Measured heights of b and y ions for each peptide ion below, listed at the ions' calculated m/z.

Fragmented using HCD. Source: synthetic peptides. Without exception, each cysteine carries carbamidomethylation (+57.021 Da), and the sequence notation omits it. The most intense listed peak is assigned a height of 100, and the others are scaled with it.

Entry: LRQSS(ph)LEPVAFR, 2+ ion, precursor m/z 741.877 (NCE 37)
175.119 | 94 (y1)
270.192 | 22 (b2)
322.187 | 11 (y2)
393.224 | 17 (y3)
398.251 | 8 (b3)
589.346 | 100 (y5)
718.388 | 15 (y6)
831.472 | 16 (y7)
894.408 | 12 (b7)

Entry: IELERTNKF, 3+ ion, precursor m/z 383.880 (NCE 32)
166.086 | 96 (y1)
243.134 | 75 (b2)
294.181 | 46 (y2)
333.190 | 7 (y5^2+)
397.711 | 18 (y6^2+)
408.224 | 4 (y3)
454.253 | 91 (y7^2+)
485.261 | 2 (b4)
509.272 | 9 (y4)
518.775 | 71 (y8^2+)
665.373 | 30 (y5)
742.409 | 77 (b6)
794.416 | 100 (y6)
907.500 | 16 (y7)

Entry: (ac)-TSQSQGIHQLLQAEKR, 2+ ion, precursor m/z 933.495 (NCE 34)
175.119 | 60 (y1)
303.214 | 69 (y2)
359.156 | 19 (b3)
432.257 | 17 (y3)
446.188 | 28 (b4)
493.293 | 3 (y8^2+)
503.294 | 33 (y4)
561.823 | 35 (y9^2+)
574.247 | 6 (b5)
618.365 | 5 (y10^2+)
631.268 | 59 (b6)
631.352 | 28 (y5)
646.875 | 20 (y11^2+)
710.905 | 6 (y12^2+)
744.436 | 44 (y6)
754.421 | 26 (y13^2+)
818.450 | 6 (y14^2+)
857.520 | 56 (y7)
861.966 | 21 (y15^2+)
881.411 | 27 (b8)
985.579 | 66 (y8)
1009.470 | 24 (b9)
1122.638 | 100 (y9)
1292.743 | 44 (y11)
1363.696 | 7 (b12)
1420.802 | 11 (y12)
1434.734 | 5 (b13)
1507.834 | 19 (y13)
1563.776 | 5 (b14)
1691.871 | 3 (b15)

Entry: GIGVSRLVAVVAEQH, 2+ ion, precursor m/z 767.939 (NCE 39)
156.077 | 100 (y1)
171.113 | 7 (b2)
228.134 | 5 (b3)
284.135 | 5 (y2)
327.203 | 2 (b4)
413.178 | 4 (y3)
427.266 | 2 (b9^2+)
476.801 | 2 (b10^2+)
484.215 | 4 (y4)
570.336 | 8 (b6)
583.283 | 2 (y5)
683.420 | 5 (b7)
782.488 | 7 (b8)
853.525 | 22 (b9)
952.594 | 27 (b10)
1051.662 | 11 (b11)
1122.699 | 10 (b12)
1251.742 | 25 (b13)
1379.801 | 8 (b14)

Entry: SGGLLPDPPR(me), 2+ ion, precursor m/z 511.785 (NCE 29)
189.135 | 3 (y1)
202.082 | 12 (b3)
298.164 | 11 (y5^2+)
315.166 | 39 (b4)
354.706 | 5 (y6^2+)
383.240 | 100 (y3)
428.250 | 13 (b5)
498.267 | 2 (y4)
595.320 | 62 (y5)
708.404 | 12 (y6)

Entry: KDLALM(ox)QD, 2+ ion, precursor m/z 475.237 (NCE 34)
134.045 | 41 (y1)
244.129 | 29 (b2)
262.103 | 43 (y2)
344.689 | 19 (b6^2+)
357.213 | 34 (b3)
409.139 | 29 (y3)
428.250 | 36 (b4)
522.223 | 3 (y4)
541.334 | 100 (b5)
593.260 | 1 (y5)
688.370 | 24 (b6)
816.428 | 3 (b7)